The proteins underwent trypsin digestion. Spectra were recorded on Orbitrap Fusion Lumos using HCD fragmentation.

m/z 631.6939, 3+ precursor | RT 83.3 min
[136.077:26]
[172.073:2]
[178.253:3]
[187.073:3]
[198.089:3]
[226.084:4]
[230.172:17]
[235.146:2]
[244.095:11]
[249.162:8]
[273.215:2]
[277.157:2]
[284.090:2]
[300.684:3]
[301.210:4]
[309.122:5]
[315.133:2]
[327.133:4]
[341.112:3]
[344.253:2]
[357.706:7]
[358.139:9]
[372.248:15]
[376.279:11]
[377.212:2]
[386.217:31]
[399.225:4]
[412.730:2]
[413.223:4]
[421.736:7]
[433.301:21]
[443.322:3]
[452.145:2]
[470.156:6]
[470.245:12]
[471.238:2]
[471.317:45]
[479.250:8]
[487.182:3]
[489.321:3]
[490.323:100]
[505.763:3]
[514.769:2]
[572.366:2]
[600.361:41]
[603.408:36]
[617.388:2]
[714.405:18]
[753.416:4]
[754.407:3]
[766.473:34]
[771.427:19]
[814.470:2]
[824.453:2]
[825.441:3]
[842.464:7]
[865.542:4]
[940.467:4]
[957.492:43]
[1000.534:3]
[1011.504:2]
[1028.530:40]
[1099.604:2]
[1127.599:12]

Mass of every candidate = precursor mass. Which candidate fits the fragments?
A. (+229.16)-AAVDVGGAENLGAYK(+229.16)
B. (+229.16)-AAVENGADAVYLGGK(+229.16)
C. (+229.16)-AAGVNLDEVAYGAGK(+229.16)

B.

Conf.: 0.99
Labelled peaks: 136.08 (imm. Y), 172.07 (int NG), 187.07 (int AD), 226.08 (int EN-H2O), 230.17 (whole tag), 244.10 (int EN), 249.16 (int YL-CO), 273.22 (a1), 277.16 (int YL), 301.21 (b1), 315.13 (int GADA), 344.25 (a2), 358.14 (int NGAD), 372.25 (b2), 376.28 (y1), 433.30 (y2), 443.32 (a3), 471.32 (b3), 490.32 (y3), 572.37 (a4), 600.36 (b4), 603.41 (y4), 714.41 (b5), 753.42 (b6-H2O), 754.41 (b6-NH3), 766.47 (y5), 771.43 (b6), 814.47 (a7), 824.45 (b7-H2O), 825.44 (b7-NH3), 842.46 (b7), 865.54 (y6), 940.47 (b8-NH3), 957.49 (b8), 1000.53 (a9), 1011.50 (b9-NH3), 1028.53 (b9), 1099.60 (a10), 1127.60 (b10)